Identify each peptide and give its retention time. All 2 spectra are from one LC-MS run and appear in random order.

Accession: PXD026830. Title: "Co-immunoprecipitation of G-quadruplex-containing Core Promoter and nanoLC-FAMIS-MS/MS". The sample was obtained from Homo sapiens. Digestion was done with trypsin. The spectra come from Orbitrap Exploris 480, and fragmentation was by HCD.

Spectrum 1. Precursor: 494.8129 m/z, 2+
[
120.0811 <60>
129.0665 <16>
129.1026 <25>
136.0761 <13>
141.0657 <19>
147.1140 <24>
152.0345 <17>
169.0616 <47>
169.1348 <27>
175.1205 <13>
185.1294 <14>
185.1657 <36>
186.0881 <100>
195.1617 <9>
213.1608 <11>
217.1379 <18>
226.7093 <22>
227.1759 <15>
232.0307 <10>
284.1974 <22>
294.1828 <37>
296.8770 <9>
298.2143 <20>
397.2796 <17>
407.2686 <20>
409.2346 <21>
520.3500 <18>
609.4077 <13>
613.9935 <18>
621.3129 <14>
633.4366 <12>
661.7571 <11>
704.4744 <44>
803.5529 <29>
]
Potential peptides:
#1 GQVAILLFK [0.99]
Peak assignments:
186.09: b_2
120.08: immonium F
169.06: b_2-NH3
704.47: y_6
294.18: y_2
803.55: y_7
129.10: y_1-H2O
147.11: y_1
284.20: internal VAI
298.21: internal AIL
407.27: y_3
520.35: y_4
227.18: internal IL
185.13: internal AI
633.44: y_5
Elution time: 94.9 minutes

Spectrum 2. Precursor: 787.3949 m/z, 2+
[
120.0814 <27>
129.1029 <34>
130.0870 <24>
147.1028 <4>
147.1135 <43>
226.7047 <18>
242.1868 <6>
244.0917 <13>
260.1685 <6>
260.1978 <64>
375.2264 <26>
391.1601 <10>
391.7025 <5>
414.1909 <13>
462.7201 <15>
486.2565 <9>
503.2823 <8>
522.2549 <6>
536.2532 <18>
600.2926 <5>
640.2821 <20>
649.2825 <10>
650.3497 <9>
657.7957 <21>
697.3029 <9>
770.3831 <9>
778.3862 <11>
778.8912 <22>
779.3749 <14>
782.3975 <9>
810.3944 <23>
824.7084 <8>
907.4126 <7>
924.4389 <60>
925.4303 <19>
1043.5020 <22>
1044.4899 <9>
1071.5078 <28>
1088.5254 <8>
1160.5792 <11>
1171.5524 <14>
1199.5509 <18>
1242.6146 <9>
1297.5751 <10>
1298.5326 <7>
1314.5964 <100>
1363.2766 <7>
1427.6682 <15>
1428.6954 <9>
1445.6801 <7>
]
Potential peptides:
#1 C(+57.02)PRPEGLNFQDLK [0.99]
Peak assignments:
1314.60: b_11
260.20: y_2
924.44: b_8
147.11: y_1
129.10: y_1-H2O
1071.51: b_9
120.08: immonium F
375.23: y_3
130.09: y_1-NH3
810.39: b_7
1043.50: a_9
778.89: precursor-NH3²⁺
657.80: b_11²⁺
640.28: b_5
1199.55: b_10
536.25: b_9²⁺
462.72: b_8²⁺
1427.67: b_12
244.09: internal QD
414.19: b_3
1160.58: y_10
778.39: precursor-H2O²⁺
391.16: internal FQD
649.28: b_11-NH3²⁺
1297.58: b_11-NH3
650.35: y_5
697.30: b_6
782.40: a_7
486.26: y_4-NH3
503.28: y_4
907.41: b_8-NH3
242.19: y_2-H2O
600.29: b_10²⁺
Elution time: 61.0 minutes